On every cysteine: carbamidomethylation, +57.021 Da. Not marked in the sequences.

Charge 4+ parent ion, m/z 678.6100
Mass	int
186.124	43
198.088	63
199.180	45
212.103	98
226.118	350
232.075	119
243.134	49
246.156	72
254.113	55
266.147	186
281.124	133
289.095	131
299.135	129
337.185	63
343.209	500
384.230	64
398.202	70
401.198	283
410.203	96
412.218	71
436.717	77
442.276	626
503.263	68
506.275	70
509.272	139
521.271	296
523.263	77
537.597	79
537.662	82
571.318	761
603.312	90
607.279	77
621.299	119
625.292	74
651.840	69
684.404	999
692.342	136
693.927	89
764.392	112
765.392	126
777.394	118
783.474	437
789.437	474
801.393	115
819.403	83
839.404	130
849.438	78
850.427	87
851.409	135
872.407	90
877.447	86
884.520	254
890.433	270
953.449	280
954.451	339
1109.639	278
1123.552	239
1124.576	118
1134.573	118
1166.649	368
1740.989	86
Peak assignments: 246.156 = y2, 343.209 = y3, 442.276 = y4, 571.318 = y5, 684.404 = y6, 783.474 = y7, 884.520 = y8, 1109.639 = y10, 1166.649 = y11, 789.437 = y15++, 509.272 = b6, 764.392 = b9, 226.118 = b3-H2O, 212.103 = internal PN, 243.134 = internal LE, 266.147 = internal APP, 281.124 = internal PNS-H2O, 299.135 = internal PNS, 337.185 = internal APPA, 412.218 = internal PSNL, 521.271 = internal PPAPSA, 765.392 = b9 isotope
Interpretation: ATAPPAPSAPNSAPSNLGPQTVLEVPAR isolated at M+1
Match confidence: 0.50
Close rivals: ATAPPAPSAPN(deam)SAPSNLGPQTVLEVPAR 0.40
Organism: Homo sapiens

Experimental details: Derived from Homo sapiens. Digestion of the proteins employed trypsin. Fragmentation | HCD.